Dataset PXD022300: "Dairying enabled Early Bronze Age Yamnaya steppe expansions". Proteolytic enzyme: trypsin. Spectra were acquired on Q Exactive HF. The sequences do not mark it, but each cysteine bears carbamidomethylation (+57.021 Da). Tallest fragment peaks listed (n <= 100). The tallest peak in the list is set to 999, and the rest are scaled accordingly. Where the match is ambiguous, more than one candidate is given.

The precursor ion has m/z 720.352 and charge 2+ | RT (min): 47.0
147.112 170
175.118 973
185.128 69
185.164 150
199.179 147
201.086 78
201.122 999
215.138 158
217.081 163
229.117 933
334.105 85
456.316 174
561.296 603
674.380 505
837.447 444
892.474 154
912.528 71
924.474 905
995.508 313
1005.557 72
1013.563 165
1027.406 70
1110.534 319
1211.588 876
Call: VETDASYLSALDR, 0.99
Calculated monoisotopic mass: 1438.6940 Da
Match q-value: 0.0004
Observed mass: 1438.689 Da
Order not fixed by the main ion series: V1-E2, S9-D12
Identified fragments:
* 175.118 = y1
* 185.128 = internal AL
* 201.122 = a2
* 217.081 = internal TD
* 229.117 = b2
* 561.296 = y5
* 674.380 = y6
* 837.447 = y7
* 924.474 = y8
* 995.508 = y9
* 1110.534 = y10
* 1211.588 = y11